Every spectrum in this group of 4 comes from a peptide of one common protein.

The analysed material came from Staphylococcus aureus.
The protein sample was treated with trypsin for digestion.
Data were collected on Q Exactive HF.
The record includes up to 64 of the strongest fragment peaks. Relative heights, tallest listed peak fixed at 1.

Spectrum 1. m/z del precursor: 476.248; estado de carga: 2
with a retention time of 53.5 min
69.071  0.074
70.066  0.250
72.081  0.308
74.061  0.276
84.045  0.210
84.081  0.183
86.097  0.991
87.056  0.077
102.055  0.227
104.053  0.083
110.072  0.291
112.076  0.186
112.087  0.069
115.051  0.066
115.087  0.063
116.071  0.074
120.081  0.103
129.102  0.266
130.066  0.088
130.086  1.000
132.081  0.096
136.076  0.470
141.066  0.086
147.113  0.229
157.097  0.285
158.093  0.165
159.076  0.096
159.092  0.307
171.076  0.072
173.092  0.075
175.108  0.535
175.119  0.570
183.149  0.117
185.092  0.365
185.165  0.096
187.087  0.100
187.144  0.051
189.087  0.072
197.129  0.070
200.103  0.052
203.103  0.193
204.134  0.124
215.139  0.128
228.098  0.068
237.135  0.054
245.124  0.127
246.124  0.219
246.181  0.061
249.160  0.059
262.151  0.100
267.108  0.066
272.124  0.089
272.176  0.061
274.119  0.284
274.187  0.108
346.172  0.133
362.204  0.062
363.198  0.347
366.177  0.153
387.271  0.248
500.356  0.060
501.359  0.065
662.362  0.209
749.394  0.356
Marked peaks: 175.119 = y1 +R | 262.151 = y2 +S | 363.198 = y3 +T | 662.362 = y5 +WI | 749.394 = y6 +S | 203.103 = b2 +TT | 158.093 = y1-NH3 | 245.124 = y2-NH3 | 346.172 = y3-NH3 | 185.092 = b2-H2O | 272.124 = b3-H2O | 74.061 = a1 | 175.108 = a2 | 86.097 = immonium L/I | 112.087 = immonium R-NH3 | 159.092 = immonium W
Leading candidate: TTSWITSR
Estimated confidence: 98%

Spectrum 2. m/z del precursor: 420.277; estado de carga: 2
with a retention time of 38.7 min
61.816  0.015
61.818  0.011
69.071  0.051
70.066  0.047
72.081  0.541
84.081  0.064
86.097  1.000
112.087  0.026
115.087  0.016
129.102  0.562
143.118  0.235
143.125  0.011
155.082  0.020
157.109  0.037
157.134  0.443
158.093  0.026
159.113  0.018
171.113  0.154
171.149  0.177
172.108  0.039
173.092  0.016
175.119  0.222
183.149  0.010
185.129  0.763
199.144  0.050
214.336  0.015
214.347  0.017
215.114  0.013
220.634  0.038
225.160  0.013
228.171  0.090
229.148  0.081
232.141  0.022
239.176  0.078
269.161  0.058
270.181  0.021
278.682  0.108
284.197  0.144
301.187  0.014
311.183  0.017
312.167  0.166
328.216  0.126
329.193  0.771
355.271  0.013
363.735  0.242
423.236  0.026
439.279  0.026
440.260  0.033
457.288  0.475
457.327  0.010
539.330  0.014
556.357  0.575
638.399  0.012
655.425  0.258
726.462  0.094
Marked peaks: 175.119 = y1 +R | 232.141 = y2 +G | 329.193 = y3 +P | 457.288 = y4 +K | 229.148 = y4^2+ | 556.357 = y5 +V | 278.682 = y5^2+ | 655.425 = y6 +V | 328.216 = y6^2+ | 726.462 = y7 +A | 363.735 = y7^2+ | 185.129 = b2 +IA | 284.197 = b3 +V | 157.109 = y1-H2O | 158.093 = y1-NH3 | 215.114 = y2-NH3 | 311.183 = y3-H2O | 312.167 = y3-NH3 | 439.279 = y4-H2O | 440.260 = y4-NH3 | 220.634 = y4-NH3^2+ | 539.330 = y5-NH3 | 638.399 = y6-NH3 | 157.134 = a2 | 143.118 = internal AV-CO | 155.082 = internal PG | 171.113 = internal AV | 171.149 = internal VV-CO | 199.144 = internal VV | 228.171 = internal VK | 270.181 = internal AVV | 70.066 = immonium P | 72.081 = immonium V | 84.081 = immonium K-NH3 | 86.097 = immonium L/I | 112.087 = immonium R-NH3
Leading candidate: IAVVKPGR
Estimated confidence: 99%

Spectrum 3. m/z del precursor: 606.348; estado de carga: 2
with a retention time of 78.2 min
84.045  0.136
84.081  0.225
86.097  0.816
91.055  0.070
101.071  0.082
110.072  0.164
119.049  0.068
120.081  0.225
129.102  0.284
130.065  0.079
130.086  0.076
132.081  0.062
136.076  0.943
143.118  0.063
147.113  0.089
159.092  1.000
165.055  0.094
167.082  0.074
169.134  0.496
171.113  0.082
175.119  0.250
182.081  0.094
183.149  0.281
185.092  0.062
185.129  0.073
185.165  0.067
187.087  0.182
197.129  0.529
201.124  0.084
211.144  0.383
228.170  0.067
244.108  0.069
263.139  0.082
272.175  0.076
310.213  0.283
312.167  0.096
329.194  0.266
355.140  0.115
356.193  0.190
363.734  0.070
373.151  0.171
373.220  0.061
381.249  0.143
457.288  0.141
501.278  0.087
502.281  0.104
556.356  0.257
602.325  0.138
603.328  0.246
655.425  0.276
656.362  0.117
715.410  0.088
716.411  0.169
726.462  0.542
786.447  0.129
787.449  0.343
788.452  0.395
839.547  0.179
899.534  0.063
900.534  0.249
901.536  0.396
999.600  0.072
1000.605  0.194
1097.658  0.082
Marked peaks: 175.119 = y1 +R | 329.194 = y3 +PG | 457.288 = y4 +K | 556.356 = y5 +V | 655.425 = y6 +V | 726.462 = y7 +A | 363.734 = y7^2+ | 839.547 = y8 +I | 373.151 = b3 +EGW | 312.167 = y3-NH3 | 355.140 = b3-H2O | 84.045 = immonium E-H2O | 84.081 = immonium K-NH3 | 86.097 = immonium L/I | 159.092 = immonium W
Leading candidate: EGWIAVVKPGR
Estimated confidence: 99%

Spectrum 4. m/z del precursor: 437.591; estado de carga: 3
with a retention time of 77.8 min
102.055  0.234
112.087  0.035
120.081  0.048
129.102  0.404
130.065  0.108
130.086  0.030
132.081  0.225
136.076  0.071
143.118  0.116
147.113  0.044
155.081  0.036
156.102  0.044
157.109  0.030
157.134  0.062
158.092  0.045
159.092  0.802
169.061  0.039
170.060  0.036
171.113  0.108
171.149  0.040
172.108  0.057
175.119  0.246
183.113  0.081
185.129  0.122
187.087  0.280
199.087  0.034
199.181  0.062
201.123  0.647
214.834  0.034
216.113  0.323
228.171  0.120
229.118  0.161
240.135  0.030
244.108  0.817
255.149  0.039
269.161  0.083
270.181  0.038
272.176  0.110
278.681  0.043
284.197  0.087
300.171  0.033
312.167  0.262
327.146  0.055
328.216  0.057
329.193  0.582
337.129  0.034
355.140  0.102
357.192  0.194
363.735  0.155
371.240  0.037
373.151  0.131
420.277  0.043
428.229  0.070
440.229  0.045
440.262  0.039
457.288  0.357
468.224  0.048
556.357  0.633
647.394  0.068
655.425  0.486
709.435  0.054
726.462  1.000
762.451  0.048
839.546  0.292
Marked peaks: 175.119 = y1 +R | 329.193 = y3 +PG | 457.288 = y4 +K | 556.357 = y5 +V | 278.681 = y5^2+ | 655.425 = y6 +V | 328.216 = y6^2+ | 726.462 = y7 +A | 363.735 = y7^2+ | 839.546 = y8 +I | 420.277 = y8^2+ | 229.118 = b2 +VE | 157.109 = y1-H2O | 158.092 = y1-NH3 | 312.167 = y3-NH3 | 440.262 = y4-NH3 | 709.435 = y7-NH3 | 201.123 = a2 | 143.118 = internal AV-CO | 155.081 = internal PG | 157.134 = internal IA-CO | 171.113 = internal AV | 185.129 = internal IA | 216.113 = internal GW-CO | 228.171 = internal VK | 244.108 = internal GW | 270.181 = internal AVV | 272.176 = internal WI-CO | 284.197 = internal IAV | 300.171 = internal WI | 355.140 = internal EGW-H2O | 357.192 = internal GWI | 373.151 = internal EGW | 428.229 = internal GWIA | 102.055 = immonium E | 112.087 = immonium R-NH3 | 159.092 = immonium W
Leading candidate: VEGWIAVVKPGR
Estimated confidence: 99%

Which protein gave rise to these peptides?
Large ribosomal subunit protein uL16 (rplP, Q99S28).

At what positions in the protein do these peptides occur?
TTSWITSR (38-45), VEGWIAVVKPGR (90-101), EGWIAVVKPGR (91-101), IAVVKPGR (94-101).

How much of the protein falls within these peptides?
20 of 144 residues; coverage 14%.